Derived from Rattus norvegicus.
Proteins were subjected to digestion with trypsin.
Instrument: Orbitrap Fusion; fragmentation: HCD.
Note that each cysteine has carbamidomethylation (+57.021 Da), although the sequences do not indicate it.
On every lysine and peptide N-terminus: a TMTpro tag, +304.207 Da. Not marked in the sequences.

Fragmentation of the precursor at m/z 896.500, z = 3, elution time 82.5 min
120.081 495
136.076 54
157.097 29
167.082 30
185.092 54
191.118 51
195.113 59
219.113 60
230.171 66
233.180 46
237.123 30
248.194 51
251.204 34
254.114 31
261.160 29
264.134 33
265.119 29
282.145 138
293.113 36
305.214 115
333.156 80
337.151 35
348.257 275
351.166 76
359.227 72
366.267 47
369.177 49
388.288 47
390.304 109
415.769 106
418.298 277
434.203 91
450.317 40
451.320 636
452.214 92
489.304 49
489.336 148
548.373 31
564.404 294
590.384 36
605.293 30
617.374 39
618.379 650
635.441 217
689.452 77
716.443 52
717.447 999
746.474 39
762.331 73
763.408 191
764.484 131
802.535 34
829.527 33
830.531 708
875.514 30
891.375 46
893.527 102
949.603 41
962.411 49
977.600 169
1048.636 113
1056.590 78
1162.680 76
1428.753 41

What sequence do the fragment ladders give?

The precursor's neutral mass is 2686.478 Da, given m/z 896.500 and charge 3+.

The y ladder begins at 19.018 (water plus a proton) and is read from the C-terminus:
y1 451.320: +432.302 = K(+304.21)
y2 564.404: +113.084 = L/I
y3 635.441: +71.037 = A
y4 764.484: +129.043 = E
y5 893.527: +129.043 = E
y6 1056.590: +163.063 = Y
y? 1428.753: +372.163 = possibly W + W
What is left from the last y ion to MH+: 1258.73 = residues not identified by this step

We read the b series from the N-terminus, starting from a proton (1.007):
b1 418.298: +417.291 = L/I with the terminal +304.21
b2 489.336: +71.038 = A
b3 618.379: +129.043 = E
b4 717.447: +99.068 = V
b5 830.531: +113.084 = L/I
b6 977.600: +147.069 = F
b7 1048.636: +71.036 = A
b8 1162.680: +114.044 = N

Between the cleavages of b 1162.680 and y 1428.753, by the precursor mass: 97.06 = P

These singly charged ions give only part of the sequence: LAEVLFANP(372.163 Da)YEEALK. L is written for L/I.

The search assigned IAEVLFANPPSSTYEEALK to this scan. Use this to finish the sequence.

The gap of 372.163 is PSST, calculated 372.164.
Calculated mass 2686.471 Da; observed 2686.478 Da.

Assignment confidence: confident
Fragment ions: 120.081: imm(F), 136.076: imm(Y), 157.097: int(PS-CO), 167.082: int(PS-H2O), 185.092: int(PS), 191.118: int(FA-CO), 195.113: int(PP), 219.113: int(FA), 237.123: int(TY-CO), 261.160: int(LF), 264.134: int(PPS-H2O), 265.119: int(TY), 282.145: int(PPS), 293.113: int(YE), 305.214: cleaved tag, 333.156: int(FAN), 369.177: int(PPSS), 390.304: a1, 418.298: b1, 451.320: y1, 489.336: b2, 564.404: y2, 590.384: a3, 618.379: b3, 635.441: y3, 689.452: a4, 717.447: b4, 746.474: y4-H2O, 763.408: y11++, 764.484: y4, 802.535: a5, 830.531: b5, 875.514: y5-H2O, 893.527: y5, 949.603: a6, 977.600: b6, 1048.636: b7, 1056.590: y6, 1162.680: b8, 1428.753: y10